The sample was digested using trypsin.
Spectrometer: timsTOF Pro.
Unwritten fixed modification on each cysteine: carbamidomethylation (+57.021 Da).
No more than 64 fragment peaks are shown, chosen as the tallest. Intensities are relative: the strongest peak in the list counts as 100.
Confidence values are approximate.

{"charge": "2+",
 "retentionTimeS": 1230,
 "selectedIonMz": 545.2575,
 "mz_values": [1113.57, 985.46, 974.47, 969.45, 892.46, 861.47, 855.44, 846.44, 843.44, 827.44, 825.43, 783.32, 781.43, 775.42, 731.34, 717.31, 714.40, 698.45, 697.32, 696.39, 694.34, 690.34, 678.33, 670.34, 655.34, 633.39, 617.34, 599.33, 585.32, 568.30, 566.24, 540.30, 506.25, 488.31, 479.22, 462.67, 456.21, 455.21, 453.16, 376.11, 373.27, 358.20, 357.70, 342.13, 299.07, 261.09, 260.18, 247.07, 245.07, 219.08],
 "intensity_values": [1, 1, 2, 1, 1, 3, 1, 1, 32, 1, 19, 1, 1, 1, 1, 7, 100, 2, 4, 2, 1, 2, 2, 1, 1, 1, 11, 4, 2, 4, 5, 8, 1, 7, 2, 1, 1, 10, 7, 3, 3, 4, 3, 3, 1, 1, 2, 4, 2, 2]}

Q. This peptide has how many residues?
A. Residues: 9.

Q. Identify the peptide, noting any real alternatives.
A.
1) DMEPEDLLK (confidence 99%)

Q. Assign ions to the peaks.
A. 714.40 y6; 843.44 y7; 825.43 y7-H2O; 617.34 y5; 455.21 int(PEDL); 488.31 y4; 568.30 int(PEDLL); 247.07 b2; 599.33 y5-H2O; 373.27 y3; 342.13 int(PED); 357.70 y6(2+); 376.11 b3; 696.39 y6-H2O; 245.07 int(ED); 974.47 y8; 219.08 a2; 261.09 int(ME)

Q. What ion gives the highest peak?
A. Ion y6 is the peak at m/z 714.40: the last 6 residues (PEDLLK), charge 1+.

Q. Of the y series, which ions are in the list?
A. y3, y4, y5, y6, y7 and y8.

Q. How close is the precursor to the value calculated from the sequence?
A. The error is -5.1 ppm, given a calculated m/z of 545.2603.

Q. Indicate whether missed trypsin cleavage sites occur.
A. There are none.